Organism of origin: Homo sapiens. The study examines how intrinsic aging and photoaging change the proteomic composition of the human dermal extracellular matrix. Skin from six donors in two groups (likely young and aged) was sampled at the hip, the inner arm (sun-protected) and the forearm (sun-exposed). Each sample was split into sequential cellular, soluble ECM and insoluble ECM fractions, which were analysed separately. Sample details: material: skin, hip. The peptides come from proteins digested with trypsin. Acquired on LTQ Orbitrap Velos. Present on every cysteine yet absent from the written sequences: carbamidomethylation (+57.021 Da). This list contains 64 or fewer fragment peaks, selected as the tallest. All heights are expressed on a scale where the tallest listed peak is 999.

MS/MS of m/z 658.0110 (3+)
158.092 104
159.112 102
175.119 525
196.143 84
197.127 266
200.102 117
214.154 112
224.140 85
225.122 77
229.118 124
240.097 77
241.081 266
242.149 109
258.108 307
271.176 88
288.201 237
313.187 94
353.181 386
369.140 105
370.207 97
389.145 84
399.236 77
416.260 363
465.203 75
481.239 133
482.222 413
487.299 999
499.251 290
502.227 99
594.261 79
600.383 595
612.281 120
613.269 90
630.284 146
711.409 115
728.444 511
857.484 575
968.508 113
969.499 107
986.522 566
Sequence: QIQEMIGSVEEQLAQLR
Estimated confidence: confident
Could also be: none in contention
Modifications: none | Mass error: +0.8 ppm | Bonds covered: 12 of 16 | Precursor neutral mass: 1971.011 Da | Termini: one end was not made by the enzyme | Order taken from the database: Q1-I2, I6-V9
Matched peaks:
158.092 104 y_1-NH3
159.112 102 n/a
175.119 525 y_1
196.143 84 n/a
197.127 266 n/a
200.102 117 int. AQ
214.154 112 a_2
224.140 85 b_2-H2O
225.122 77 b_2-NH3
229.118 124 int. VE
240.097 77 int. QE-H2O
241.081 266 n/a
242.149 109 b_2
258.108 307 int. QE
271.176 88 y_2-NH3
288.201 237 y_2
313.187 94 int. QLA
353.181 386 b_3-NH3
369.140 105 n/a
370.207 97 b_3
389.145 84 int. QEM
399.236 77 y_3-NH3
416.260 363 y_3
465.203 75 n/a
481.239 133 b_4-H2O
482.222 413 b_4-NH3
487.299 999 y_4
499.251 290 b_4
502.227 99 n/a
594.261 79 n/a
600.383 595 y_5
612.281 120 b_5-H2O
613.269 90 b_5-NH3
630.284 146 b_5
711.409 115 y_6-NH3
728.444 511 y_6
857.484 575 y_7
968.508 113 y_8-H2O
969.499 107 y_8-NH3
986.522 566 y_8